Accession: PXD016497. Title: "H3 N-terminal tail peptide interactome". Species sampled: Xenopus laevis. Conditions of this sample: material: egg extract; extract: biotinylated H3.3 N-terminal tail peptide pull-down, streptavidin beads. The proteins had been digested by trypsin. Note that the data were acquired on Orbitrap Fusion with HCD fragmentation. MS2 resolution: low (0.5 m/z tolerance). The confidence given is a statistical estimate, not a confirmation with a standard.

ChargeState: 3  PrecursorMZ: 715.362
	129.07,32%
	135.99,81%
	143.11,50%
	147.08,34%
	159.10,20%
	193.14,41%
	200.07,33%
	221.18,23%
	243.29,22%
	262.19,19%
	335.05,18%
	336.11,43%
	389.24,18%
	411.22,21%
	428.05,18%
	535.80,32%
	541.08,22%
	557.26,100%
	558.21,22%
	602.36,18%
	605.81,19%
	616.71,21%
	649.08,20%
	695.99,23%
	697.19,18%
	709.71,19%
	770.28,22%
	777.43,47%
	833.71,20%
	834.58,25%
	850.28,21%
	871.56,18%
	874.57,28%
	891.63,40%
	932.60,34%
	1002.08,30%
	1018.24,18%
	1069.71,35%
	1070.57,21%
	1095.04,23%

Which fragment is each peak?
ion	m/z
y5	557.26
imm. Y	135.99
b2	143.11
y13++	777.43
y15++	891.63
y9	1069.71
y8	932.60
y1	147.08
b3	200.07
y9++	535.80
y1-H2O	129.07
y12++	695.99
y5 iso1	558.21
y10++	616.71
y9 iso1	1070.57
y16+++	649.08
parent-H2O+++	709.71
y3	389.24

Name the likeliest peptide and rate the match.
AAGYDLYSAYHYVIPALEK
ID confidence: confident

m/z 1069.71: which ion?
m/z 1069.71, ion y9, the last 9 residues (HYVIPALEK), charge 1+.

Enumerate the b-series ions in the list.
b2 and b3.

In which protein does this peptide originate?
Deoxyuridine 5'-triphosphate nucleotidohydrolase (XELAEV_18018228mg, A0A974DES1), residues 89 to 107; it is shared, with other genes numbering 1.